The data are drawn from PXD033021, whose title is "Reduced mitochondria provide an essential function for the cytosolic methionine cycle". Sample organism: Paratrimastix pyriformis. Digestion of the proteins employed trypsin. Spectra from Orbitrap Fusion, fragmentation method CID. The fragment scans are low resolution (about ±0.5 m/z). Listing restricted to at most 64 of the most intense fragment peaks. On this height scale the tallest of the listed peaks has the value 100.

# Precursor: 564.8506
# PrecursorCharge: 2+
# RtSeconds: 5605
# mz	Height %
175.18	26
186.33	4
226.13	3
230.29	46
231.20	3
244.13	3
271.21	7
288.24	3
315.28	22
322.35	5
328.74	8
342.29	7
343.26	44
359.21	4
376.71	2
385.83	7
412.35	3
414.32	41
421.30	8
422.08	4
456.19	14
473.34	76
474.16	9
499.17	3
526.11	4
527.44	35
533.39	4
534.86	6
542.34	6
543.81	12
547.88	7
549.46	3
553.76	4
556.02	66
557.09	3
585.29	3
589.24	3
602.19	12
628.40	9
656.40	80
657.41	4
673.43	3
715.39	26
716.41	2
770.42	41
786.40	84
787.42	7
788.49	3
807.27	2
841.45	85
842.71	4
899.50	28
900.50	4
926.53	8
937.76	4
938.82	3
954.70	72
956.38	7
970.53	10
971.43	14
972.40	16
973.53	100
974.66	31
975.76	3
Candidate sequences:
- (tmt)-LALENALR	99%
Formula: C47[13C]4H90N13[15N]O14
Calculated monoisotopic mass: 1127.6865 Da
Error: +0.1 ppm
Bond coverage: 7 of 7
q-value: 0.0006
Source protein: urocanate hydratase (PAPYR_5116, A0ABQ8UQS3)
Taxon: Paratrimastix pyriformis
Residues whose order the peaks leave open: none
Fragment ions: y1 (175.18), y2 (288.24), y3 (359.21), y4 (473.34), y5 (602.19), y6 (715.39), y7 (786.40), b1 (343.26), b2 (414.32), b3 (527.44), b4 (656.40), b5 (770.42), b6 (841.45), b7 (954.70), y2-NH3 (271.21), y3-NH3 (342.29), y4-NH3 (456.19), y5-NH3 (585.29), a1 (315.28), a4 (628.40), p-H2O++ (556.02), y4 13C (474.16), b4 13C (657.41), y6 13C (716.41), y7 13C (787.42)